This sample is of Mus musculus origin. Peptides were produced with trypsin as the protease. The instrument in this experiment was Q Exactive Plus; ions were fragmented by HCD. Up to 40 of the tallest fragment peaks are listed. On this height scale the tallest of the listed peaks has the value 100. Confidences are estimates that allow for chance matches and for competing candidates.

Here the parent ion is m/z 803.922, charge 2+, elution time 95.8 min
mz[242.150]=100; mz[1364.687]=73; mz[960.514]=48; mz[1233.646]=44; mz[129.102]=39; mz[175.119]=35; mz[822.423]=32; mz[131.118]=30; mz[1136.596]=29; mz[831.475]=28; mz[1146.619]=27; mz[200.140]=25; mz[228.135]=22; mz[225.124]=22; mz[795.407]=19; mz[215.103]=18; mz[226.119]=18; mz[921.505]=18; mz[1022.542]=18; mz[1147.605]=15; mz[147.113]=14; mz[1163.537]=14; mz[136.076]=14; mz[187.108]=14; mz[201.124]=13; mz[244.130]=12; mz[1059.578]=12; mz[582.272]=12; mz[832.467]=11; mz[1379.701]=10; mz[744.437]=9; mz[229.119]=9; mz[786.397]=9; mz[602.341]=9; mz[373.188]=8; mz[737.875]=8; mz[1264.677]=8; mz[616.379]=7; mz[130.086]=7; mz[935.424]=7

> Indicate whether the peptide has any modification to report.
No reportable modification.

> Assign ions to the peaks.
y1 +R at 175.119 | y4 +LQW at 602.341 | y6 +GY at 822.423 | y7 +V at 921.505 | y8 +T at 1022.542 | y9 +N at 1136.596 | y10 +K at 1264.677 | y11 +D at 1379.701 | b2 +NL at 228.135 | a2 at 200.140 | precursor-NH3 2+ at 795.407 | Y immonium at 136.076

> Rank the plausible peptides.
NLDKNTVGYLQWR (99%)
Apparently also in the isolation window: IQMSSVESQNTLLR/2 at m/z 803.42, with b2 at 242.150 | b3 at 373.188 | y5 at 616.379 | y6 at 744.437 | y8 at 960.514 | y9 at 1059.578 | y10 at 1146.619 | y11 at 1233.646 | y12 at 1364.687